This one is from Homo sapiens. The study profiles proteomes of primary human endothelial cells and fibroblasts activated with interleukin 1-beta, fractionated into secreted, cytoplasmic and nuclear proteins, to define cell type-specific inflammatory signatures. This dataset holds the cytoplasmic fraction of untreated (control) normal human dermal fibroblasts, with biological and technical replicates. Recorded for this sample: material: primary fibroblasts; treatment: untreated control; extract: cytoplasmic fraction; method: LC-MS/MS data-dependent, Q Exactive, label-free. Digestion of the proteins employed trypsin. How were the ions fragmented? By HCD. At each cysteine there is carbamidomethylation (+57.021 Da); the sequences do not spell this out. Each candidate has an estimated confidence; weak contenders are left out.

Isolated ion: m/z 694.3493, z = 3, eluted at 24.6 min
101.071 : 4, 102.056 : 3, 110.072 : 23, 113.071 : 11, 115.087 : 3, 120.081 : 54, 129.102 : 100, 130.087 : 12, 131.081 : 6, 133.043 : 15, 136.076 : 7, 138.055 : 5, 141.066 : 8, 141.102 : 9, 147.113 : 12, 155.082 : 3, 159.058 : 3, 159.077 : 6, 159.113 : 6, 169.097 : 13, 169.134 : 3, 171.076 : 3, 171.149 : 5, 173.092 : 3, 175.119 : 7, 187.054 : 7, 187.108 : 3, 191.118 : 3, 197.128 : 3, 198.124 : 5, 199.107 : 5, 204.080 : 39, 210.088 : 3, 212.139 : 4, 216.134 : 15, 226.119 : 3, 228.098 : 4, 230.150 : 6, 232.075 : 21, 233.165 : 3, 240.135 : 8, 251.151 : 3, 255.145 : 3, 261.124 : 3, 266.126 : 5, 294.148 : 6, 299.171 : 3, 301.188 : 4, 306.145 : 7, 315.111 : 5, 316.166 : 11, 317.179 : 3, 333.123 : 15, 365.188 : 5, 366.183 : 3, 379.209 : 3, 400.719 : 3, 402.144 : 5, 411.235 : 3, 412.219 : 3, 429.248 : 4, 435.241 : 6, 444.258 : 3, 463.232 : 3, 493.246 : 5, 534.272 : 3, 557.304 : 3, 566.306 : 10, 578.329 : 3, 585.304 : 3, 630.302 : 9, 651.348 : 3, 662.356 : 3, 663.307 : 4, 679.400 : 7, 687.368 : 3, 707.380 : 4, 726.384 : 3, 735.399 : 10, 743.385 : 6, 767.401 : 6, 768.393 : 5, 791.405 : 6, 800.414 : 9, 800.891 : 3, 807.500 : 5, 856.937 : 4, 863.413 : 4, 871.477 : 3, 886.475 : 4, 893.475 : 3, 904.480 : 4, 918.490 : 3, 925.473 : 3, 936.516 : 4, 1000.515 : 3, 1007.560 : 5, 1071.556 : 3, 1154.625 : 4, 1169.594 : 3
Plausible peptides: {"CATSKPAFFAEKLHQAM(ox)K": "99%"}
Modified residues: oxidation on M17 | Formula: C92H145N25O26S2 | Theoretical neutral mass: 2080.0234 Da | Explained intensity: 60% | Bond coverage: 13 of 17 | Protein's organism: Homo sapiens
Identified fragments: 147.11 y1, 294.15 y2, 365.19 y3, 493.25 y4, 630.30 y5, 743.39 y6, 871.48 y7, 1000.52 y8, 1071.56 y9, 767.40 y13++, 925.47 y16++, 232.08 b2, 333.12 b3, 863.41 b8, 726.38 b13++, 129.10 y1-H2O, 130.09 y1-NH3, 230.15 y2-CH4SO, 301.19 y3-CH4SO, 429.25 y4-CH4SO, 566.31 y5-CH4SO, 1007.56 y9-CH4SO, 1154.63 y10-CH4SO, 735.40 y13-CH4SO++, 315.11 b3-H2O, 402.14 b4-H2O, 133.04 a1, 204.08 a2, 316.17 int. PAF, 366.18 int. AFF, 379.21 int. LHQ, 444.26 int. KPAF, 463.23 int. PAFF, 534.27 int. PAFFA, 101.07 Q immonium, 102.06 E immonium, 110.07 H immonium, 120.08 F immonium